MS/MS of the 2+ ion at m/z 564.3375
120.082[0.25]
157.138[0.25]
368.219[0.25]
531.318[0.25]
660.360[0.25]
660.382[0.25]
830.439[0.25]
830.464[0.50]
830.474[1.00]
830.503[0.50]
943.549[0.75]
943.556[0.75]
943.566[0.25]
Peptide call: ALLGLEAAELK
Probability: 90%
Could also be: none
Formula: C51H90N12O16 | Error: +0.6 ppm | Intensity explained: 32% | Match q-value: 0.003 | Species: Chlamydomonas reinhardtii | Order not fixed by the main ion series: A1-L2, G4-L5, A7-K11
Peak identities: y5 = 531.318, y6 = 660.360, y8 = 830.464, y9 = 943.549

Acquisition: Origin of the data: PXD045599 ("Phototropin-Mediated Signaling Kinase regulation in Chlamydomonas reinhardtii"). Origin (species): Chlamydomonas reinhardtii. Digestion enzyme: trypsin. Recorded on TripleTOF 5600.